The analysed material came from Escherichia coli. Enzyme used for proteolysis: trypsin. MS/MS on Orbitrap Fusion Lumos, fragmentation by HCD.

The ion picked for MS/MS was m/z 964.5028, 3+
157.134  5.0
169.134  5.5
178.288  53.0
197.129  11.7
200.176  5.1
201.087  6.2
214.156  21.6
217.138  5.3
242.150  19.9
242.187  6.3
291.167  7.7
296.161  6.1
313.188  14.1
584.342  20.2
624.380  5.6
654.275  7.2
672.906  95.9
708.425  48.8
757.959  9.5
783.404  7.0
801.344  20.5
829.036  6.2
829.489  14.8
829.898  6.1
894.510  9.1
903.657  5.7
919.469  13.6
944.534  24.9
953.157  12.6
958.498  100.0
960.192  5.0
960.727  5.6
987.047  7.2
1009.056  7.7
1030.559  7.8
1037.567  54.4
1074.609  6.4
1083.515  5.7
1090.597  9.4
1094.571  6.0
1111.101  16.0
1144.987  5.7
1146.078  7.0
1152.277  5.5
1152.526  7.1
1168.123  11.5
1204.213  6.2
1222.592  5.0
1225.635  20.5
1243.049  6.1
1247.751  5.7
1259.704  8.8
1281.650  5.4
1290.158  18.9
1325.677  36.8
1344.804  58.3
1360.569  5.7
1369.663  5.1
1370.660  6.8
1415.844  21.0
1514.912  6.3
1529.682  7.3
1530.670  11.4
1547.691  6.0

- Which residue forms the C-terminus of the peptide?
  Lysine (K).

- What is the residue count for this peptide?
  27 amino acid residues.

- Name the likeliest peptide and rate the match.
  QLAEDNFGETEE(me)VAPPTLRPVPPVSGK
Conf.: 85%
Alternative assignments: QLAEDNFGETE(me)EVAPPTLRPVPPVSGK (5%)

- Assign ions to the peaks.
  int PV-CO (169.134); int PV (197.129); int AE (201.087); a2 (214.156); b2 (242.150); y3 (291.167); b3-NH3 (296.161); b3 (313.188); y6 (584.342); y12++ (624.380); b6-NH3 (654.275); y13++ (672.906); y14++ (708.425); y15++ (757.959); b7-NH3 (801.344); y16++ (829.489); y18++ (944.534); prec-H2O+++ (958.498); y19++ (1009.056); y20++ (1037.567); y21++ (1111.101); b21-NH3++ (1146.078); y22++ (1168.123); y23++ (1225.635); y12 (1247.751); y24-NH3++ (1281.650); y24++ (1290.158); y25++ (1325.677); y13 (1344.804); b12-NH3 (1360.569); y14 (1415.844); y15 (1514.912); b14-H2O (1529.682); b14-NH3 (1530.670); b14 (1547.691)

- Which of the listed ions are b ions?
  b2, b3 and b14.

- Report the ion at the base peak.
  m/z 958.498: prec-H2O+++, the whole peptide after loss of water.

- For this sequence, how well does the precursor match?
  The mass error is +5.3 ppm, as the calculated m/z is 964.4977.